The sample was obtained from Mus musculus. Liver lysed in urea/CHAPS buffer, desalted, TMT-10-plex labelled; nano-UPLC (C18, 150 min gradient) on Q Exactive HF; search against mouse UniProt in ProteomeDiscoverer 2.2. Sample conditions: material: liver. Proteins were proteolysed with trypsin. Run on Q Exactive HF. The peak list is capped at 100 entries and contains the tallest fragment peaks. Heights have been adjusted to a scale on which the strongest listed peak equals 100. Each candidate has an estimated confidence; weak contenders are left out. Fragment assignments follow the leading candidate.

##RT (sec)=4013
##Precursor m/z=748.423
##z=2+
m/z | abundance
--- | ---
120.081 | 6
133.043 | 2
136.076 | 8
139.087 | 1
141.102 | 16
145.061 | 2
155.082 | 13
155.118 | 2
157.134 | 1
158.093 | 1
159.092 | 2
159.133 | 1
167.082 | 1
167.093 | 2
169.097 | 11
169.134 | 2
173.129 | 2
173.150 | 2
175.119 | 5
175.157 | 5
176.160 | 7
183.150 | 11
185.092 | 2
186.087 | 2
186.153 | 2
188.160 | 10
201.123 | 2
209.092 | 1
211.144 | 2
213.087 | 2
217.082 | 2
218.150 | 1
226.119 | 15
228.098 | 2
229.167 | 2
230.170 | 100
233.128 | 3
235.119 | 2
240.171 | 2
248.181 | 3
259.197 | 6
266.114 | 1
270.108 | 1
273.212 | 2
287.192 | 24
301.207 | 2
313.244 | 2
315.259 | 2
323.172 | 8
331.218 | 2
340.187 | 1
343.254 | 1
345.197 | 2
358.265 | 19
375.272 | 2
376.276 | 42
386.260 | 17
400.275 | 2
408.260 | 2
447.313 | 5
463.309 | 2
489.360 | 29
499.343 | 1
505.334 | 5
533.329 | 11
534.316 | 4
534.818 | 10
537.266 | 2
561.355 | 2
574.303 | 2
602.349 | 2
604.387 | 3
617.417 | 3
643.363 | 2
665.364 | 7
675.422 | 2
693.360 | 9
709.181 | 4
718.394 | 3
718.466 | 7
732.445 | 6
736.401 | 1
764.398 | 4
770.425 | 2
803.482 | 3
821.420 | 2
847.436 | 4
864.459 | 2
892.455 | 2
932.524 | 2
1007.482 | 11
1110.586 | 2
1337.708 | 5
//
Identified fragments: immonium F = 120.081 | immonium C(cam) = 133.043 | cleaved tag = 230.170 | a1 = 259.197 | b1 = 287.192 | a2 = 358.265 | y1 = 376.276 | b2 = 386.260 | y2 = 489.360 | a3 = 505.334 | b3 = 533.329 | y3 = 604.387 | a4 = 665.364 | y4 = 675.422 | b4 = 693.360 | y5 = 732.445 | a5 = 736.401 | b5 = 764.398 | y6 = 803.482 | b6 = 821.420 | a7 = 864.459 | b7 = 892.455 | b8 = 1007.482 | y8 = 1110.586
Peptide call: [+229.1629]-GVFC[+57.0215]AGADLK[+229.1629] - firm, 99%
Formula: C61[13C]8H112N14[15N]2O18S
Monoisotopic mass: 1494.8270 Da
Matched intensity: 57%
Backbone bonds with an ion: 9 of 9
Protein: Enoyl-CoA hydratase domain-containing protein 2, mitochondrial (Echdc2, Q3TLP5)
Taxon: Mus musculus
Neutral mass: 1494.831 Da